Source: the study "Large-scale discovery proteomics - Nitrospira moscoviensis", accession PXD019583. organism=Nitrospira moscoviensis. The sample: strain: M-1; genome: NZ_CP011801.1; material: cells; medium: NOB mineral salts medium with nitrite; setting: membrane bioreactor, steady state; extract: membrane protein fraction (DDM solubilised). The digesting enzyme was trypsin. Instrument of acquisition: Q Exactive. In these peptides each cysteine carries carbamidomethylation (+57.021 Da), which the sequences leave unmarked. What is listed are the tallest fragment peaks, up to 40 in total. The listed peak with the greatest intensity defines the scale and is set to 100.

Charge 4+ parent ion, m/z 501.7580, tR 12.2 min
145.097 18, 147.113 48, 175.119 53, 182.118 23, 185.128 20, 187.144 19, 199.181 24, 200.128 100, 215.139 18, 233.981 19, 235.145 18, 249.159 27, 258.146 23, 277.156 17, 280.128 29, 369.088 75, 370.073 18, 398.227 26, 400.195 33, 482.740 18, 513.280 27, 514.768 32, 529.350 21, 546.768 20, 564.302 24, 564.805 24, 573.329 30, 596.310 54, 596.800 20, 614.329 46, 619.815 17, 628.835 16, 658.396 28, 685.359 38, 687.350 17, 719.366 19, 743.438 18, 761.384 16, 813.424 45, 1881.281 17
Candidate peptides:
1. NRELTAQVQSAREQM(+15.99)AR, probability 0.99
Modified residues: oxidation on M15 | Monoisotopic mass: 2002.9967 Da | Error: +3.1 ppm | Intensity explained: 36% | Bond coverage: 9 of 16 | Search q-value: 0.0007 | Protein's organism: Nitrospira moscoviensis
Peak annotations: {"y(10)^2": 596.310, "y(1)": 175.119, "b(5)": 614.329, "b(7)": 813.424, "b(6)": 685.359, "b(3)": 400.195, "y(9)-CH4SO^2": 514.768, "b(4)": 513.280, "b(10)^2 iso1": 564.805, "b(10)^2": 564.302, "y(9)^2": 546.768, "y(8)^2": 482.740}